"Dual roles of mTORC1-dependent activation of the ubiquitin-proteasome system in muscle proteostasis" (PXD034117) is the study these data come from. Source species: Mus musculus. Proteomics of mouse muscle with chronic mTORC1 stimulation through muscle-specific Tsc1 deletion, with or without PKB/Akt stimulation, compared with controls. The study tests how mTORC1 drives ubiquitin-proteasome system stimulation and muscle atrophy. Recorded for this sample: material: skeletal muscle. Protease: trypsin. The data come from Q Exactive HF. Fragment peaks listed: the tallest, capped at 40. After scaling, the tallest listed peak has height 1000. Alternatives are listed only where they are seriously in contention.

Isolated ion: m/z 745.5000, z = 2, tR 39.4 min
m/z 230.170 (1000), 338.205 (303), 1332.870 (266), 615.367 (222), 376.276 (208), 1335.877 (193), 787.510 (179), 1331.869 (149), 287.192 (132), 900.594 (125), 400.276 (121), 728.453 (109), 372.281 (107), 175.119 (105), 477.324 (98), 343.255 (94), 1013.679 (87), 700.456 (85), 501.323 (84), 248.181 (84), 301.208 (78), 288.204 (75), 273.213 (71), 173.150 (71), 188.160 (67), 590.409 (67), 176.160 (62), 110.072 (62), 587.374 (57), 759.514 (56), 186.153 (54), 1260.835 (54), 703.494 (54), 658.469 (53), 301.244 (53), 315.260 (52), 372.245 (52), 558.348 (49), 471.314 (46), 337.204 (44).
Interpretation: (+229.16)-AK(+229.16)EILTK(+229.16)
How sure: strong, 85%
Could also be: (+229.16)-AK(+229.16)ELLTK(+229.16) - very weak, 15%
Calculated mass: 1488.9848 Da; Precursor error: +0.4 ppm; Explained intensity: 42%; Cleavages seen: 6 of 6; Precursor neutral mass: 1488.985 Da
Ions assigned, assuming the first: {"376.276": "y1", "477.324": "y2", "590.409": "y3", "703.494": "y4", "301.208": "b1", "658.469": "b2", "787.510": "b3", "900.594": "b4", "1013.679": "b5", "273.213": "a1", "759.514": "a3", "230.170": "tag ion"}